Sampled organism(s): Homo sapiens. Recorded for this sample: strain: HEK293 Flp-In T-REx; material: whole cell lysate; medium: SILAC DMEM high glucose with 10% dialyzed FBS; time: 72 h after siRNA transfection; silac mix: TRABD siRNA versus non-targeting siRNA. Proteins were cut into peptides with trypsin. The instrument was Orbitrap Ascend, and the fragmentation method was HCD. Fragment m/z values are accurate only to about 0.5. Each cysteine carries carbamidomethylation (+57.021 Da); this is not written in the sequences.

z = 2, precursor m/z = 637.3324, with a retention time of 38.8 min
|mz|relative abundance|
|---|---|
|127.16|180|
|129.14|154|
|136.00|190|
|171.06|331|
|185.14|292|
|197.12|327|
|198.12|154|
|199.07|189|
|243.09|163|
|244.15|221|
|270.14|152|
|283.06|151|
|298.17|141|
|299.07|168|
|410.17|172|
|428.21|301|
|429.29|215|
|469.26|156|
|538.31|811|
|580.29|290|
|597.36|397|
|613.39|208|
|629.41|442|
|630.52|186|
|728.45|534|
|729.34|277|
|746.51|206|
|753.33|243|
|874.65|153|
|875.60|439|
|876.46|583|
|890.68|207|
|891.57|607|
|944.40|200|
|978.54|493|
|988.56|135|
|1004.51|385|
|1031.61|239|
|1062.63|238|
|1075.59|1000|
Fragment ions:
185.14  y1 +R(+10)
469.26  y4 +AVN
597.36  y5 +Q
728.45  y6 +M
891.57  y7 +Y
978.54  y8 +S
1075.59  y9 +P
538.31  y9(2+)
199.07  b2 +VV
876.46  b8
580.29  y5-NH3
171.06  a2
136.00  immonium Y
729.34  y6 isotope
Match: VVPSYMQAVNR(+10)
Confidence: very high
Formula: C49[13C]6H90N12[15N]4O16S | Calculated mass: 1272.6524 Da | Matched intensity: 52% | Bonds covered: 8 of 10 | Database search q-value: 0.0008 | Protein match: Importin-4 (IPO4, Q8TEX9) | Position in protein: 751-761 | Organism: Homo sapiens